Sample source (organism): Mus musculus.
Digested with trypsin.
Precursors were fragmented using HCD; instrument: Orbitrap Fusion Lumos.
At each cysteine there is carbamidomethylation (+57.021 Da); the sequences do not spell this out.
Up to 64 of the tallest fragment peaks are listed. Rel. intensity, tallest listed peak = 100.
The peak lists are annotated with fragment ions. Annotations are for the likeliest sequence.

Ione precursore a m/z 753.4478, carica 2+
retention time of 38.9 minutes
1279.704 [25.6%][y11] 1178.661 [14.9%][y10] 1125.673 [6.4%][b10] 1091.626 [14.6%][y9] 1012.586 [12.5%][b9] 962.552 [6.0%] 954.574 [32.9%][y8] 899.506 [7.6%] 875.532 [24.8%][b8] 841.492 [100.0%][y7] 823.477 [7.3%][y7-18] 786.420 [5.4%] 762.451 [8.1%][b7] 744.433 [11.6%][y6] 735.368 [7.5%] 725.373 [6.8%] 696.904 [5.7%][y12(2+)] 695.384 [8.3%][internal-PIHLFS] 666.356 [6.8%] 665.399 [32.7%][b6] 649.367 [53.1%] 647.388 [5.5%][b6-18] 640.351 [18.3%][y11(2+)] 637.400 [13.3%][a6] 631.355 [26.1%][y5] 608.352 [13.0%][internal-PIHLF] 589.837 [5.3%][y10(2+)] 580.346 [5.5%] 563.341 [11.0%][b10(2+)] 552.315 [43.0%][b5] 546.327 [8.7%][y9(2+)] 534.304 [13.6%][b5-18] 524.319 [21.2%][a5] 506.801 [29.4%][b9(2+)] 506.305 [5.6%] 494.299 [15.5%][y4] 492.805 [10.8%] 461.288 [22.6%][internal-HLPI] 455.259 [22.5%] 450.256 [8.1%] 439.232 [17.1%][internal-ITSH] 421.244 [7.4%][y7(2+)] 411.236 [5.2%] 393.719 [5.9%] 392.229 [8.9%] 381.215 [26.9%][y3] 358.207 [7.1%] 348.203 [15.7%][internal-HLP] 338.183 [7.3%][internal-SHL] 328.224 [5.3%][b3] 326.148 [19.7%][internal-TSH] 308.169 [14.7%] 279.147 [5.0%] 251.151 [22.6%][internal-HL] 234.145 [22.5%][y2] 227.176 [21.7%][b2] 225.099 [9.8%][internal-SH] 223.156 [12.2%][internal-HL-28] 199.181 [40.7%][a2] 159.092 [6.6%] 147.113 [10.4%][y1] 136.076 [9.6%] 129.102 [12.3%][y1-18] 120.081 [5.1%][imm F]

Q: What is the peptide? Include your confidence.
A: LITSHLPIHLFSK
P(correct): 99%

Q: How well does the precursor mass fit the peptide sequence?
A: Compared with the calculated m/z (753.4456), the error amounts to +3.0 ppm.